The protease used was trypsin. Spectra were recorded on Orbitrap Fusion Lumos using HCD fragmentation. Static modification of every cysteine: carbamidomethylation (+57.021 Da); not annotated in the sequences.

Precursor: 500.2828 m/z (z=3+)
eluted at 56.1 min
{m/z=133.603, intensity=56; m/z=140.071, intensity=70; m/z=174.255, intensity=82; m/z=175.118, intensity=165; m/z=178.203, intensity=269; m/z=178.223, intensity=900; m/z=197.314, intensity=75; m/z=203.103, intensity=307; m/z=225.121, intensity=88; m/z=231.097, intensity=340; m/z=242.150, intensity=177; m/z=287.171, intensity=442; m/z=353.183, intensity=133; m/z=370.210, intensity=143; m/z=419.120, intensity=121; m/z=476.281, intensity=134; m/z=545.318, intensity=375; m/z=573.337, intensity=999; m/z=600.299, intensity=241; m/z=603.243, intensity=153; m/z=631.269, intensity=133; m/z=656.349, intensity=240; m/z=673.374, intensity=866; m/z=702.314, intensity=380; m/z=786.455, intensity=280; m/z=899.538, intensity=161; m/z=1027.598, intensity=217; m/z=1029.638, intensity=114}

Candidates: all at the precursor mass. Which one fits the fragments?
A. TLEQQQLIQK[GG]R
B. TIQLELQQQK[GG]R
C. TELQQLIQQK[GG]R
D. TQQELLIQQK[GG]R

Chosen: C (TELQQLIQQK[GG]R).

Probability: 99%
Assigned peaks:
175.118,y1
545.318,y3
673.374,y4
786.455,y5
899.538,y6
1027.598,y7
231.097,b2
600.299,b5
656.349,y4-NH3
203.103,a2
242.150,internal-LQ
370.210,internal-LQQ